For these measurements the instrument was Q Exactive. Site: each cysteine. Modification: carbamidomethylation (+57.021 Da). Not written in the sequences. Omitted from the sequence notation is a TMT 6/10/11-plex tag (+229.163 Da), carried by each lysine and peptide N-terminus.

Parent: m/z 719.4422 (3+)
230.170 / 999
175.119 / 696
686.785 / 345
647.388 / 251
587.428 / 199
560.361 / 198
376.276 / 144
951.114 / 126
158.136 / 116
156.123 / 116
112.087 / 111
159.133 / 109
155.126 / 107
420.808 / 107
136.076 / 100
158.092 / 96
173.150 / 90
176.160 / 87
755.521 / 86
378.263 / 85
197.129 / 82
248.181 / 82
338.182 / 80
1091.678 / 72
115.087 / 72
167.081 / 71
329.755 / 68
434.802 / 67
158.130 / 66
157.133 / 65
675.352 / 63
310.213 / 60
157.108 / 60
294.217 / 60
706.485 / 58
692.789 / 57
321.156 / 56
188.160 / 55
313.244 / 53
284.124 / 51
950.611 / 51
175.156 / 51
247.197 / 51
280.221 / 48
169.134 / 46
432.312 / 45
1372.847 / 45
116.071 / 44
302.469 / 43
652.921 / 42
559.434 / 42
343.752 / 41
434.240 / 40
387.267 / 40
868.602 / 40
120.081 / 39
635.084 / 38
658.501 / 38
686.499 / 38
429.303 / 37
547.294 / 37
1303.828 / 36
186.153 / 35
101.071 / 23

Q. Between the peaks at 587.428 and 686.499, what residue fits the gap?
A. Measured gap 99.071 versus residue mass 99.068: a match to valine (V).

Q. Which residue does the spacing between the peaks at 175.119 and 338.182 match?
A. The gap equals 163.063 and corresponds to tyrosine (Y), which has a residue mass of 163.063.

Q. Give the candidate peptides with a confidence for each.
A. KVS[Phospho]IVSKPVLYR
Probability correct: 0.99
Other possibilities: none

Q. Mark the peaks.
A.
175.119 y1 +R
338.182 y2 +Y
647.388 y5 +PVL
1091.678 y7 +SK
1303.828 y9 +IV
587.428 b1 +K
294.217 b1^2+
686.499 b2 +V
343.752 b2^2+
157.108 y1-H2O
158.092 y1-NH3
321.156 y2-NH3
434.240 y3-NH3
1372.847 y10-H3PO4
755.521 b3-H3PO4
378.263 b3-H3PO4^2+
868.602 b4-H3PO4
434.802 b4-H3PO4^2+
706.485 b7-H3PO4^2+
559.434 a1
658.501 a2
686.785 p-H3PO4^3+
310.213 PVL internal
112.087 immonium R-NH3
136.076 immonium Y
230.170 cleaved tag

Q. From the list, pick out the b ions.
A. b1 and b2.